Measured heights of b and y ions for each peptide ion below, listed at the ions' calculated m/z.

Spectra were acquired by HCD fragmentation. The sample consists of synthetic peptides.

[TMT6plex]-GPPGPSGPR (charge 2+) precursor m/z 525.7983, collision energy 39
picco 538.319: 100 "b4"
picco 287.192: 92 "b1"
picco 764.405: 83 "y8"
picco 175.119: 58 "y1"
picco 779.425: 56 "b7"
picco 382.706: 45 "y8²⁺"
picco 722.403: 42 "b6"
picco 667.352: 40 "y7"
picco 384.244: 29 "b2"
picco 334.180: 16 "y7²⁺"
picco 272.172: 15 "y2"
picco 570.299: 15 "y6"
picco 513.278: 11 "y5"
picco 416.225: 8 "y4"
picco 329.193: 7 "y3"

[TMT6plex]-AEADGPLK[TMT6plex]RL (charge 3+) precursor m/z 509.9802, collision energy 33
picco 456.813: 100 "y6²⁺"
picco 616.314: 46 "b4"
picco 430.250: 4 "b2"
picco 673.335: 4 "b5"
picco 501.287: 3 "b3"
picco 301.207: 2 "b1"
picco 549.845: 2 "y8²⁺"
picco 620.869: 2 "b8²⁺"

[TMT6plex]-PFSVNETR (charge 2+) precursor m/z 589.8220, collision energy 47
picco 175.119: 100 "y1"
picco 276.167: 98 "y2"
picco 561.323: 55 "b3"
picco 474.291: 29 "b2"
picco 774.435: 18 "b5"
picco 660.392: 17 "b4"
picco 705.353: 8 "y6"
picco 405.209: 7 "y3"
picco 519.252: 7 "y4"
picco 852.421: 7 "y7"
picco 618.321: 6 "y5"
picco 327.223: 3 "b1"
picco 903.477: 2 "b6"

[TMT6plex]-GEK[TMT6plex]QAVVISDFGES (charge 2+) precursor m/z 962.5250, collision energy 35
picco 743.438: 100 "b10²⁺"
picco 585.866: 99 "b7²⁺"
picco 642.408: 41 "b8²⁺"
picco 1071.656: 21 "b6"
picco 1170.725: 18 "b7"
picco 845.482: 17 "b12²⁺"
picco 685.924: 15 "b9²⁺"
picco 972.588: 13 "b5"
picco 816.972: 11 "b11²⁺"
picco 910.004: 11 "b13²⁺"
picco 1283.809: 8 "b8"
picco 901.551: 7 "b4"
picco 1485.868: 7 "b10"
picco 416.234: 4 "b2"
picco 439.182: 3 "y4"
picco 773.492: 3 "b3"
picco 1370.841: 2 "b9"
picco 287.192: 1 "b1"
picco 292.114: 1 "y3"
picco 641.241: 1 "y6"

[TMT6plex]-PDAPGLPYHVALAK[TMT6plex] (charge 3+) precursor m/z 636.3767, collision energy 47
picco 442.250: 100 "b2"
picco 667.361: 75 "b5"
picco 513.287: 61 "b3"
picco 780.445: 55 "b6"
picco 447.313: 48 "y2"
picco 631.434: 45 "y4"
picco 376.276: 43 "y1"
picco 560.397: 20 "y3"
picco 730.502: 13 "y5"
picco 1040.561: 8 "b8"
picco 610.340: 7 "b4"
picco 877.498: 5 "b7"
picco 867.561: 1 "y6"

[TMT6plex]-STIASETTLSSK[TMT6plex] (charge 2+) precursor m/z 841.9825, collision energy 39
picco 418.250: 100 "b2"
picco 531.334: 68 "b3"
picco 550.340: 63 "y3"
picco 602.371: 55 "b4"
picco 317.202: 53 "b1"
picco 376.276: 47 "y1"
picco 463.308: 47 "y2"
picco 818.446: 34 "b6"
picco 663.424: 26 "y4"
picco 689.403: 25 "b5"
picco 865.519: 25 "y6"
picco 764.472: 23 "y5"
picco 1081.594: 21 "y8"
picco 1152.631: 20 "y9"
picco 919.493: 17 "b7"
picco 1020.541: 17 "b8"
picco 994.562: 9 "y7"
picco 1133.625: 8 "b9"
picco 1220.657: 4 "b10"
picco 1265.715: 3 "y10"
picco 1366.763: 3 "y11"

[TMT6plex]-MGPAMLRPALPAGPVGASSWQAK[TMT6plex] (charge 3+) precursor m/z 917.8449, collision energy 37
picco 376.276: 100 "y1"
picco 447.313: 68 "y2"
picco 575.371: 42 "y3"
picco 1063.573: 36 "y8"
picco 361.211: 35 "b1"
picco 935.515: 30 "y6"
picco 717.363: 28 "b5"
picco 848.483: 27 "y5"
picco 746.920: 26 "b13²⁺"
picco 761.451: 25 "y4"
picco 418.232: 22 "b2"
picco 873.491: 22 "b16²⁺"
picco 909.010: 22 "b17²⁺"
picco 586.322: 19 "b4"
picco 1196.162: 19 "y22²⁺"
picco 634.364: 18 "b10²⁺"
picco 1484.806: 18 "y13"
picco 952.526: 17 "b18²⁺"
picco 795.447: 16 "b14²⁺"
picco 1267.722: 15 "b10"
picco 493.777: 14 "b7²⁺"
picco 844.981: 14 "b15²⁺"
picco 1083.600: 14 "b8"
picco 1162.642: 14 "y9"
picco 830.447: 12 "b6"
picco 996.042: 12 "b19²⁺"
picco 742.907: 11 "y13²⁺"
picco 1153.111: 11 "b21²⁺"
picco 1167.651: 11 "y21²⁺"
picco 1316.716: 11 "y11"
picco 1006.552: 10 "y7"
picco 1259.695: 10 "y10"
picco 1492.833: 10 "b13"
picco 986.548: 9 "b7"
picco 577.822: 8 "b9²⁺"
picco 1154.638: 8 "b9"
picco 1188.630: 7 "b22²⁺"
picco 1387.753: 7 "y12"
picco 630.351: 5 "y10²⁺"

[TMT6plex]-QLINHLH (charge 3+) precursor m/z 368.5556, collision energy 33
picco 358.229: 100 "b1"
picco 471.313: 56 "b2"
picco 156.077: 22 "y1"
picco 269.161: 14 "y2"
picco 520.263: 8 "y4"
picco 584.397: 6 "b3"
picco 203.614: 5 "y3²⁺"
picco 406.220: 5 "y3"
picco 698.440: 4 "b4"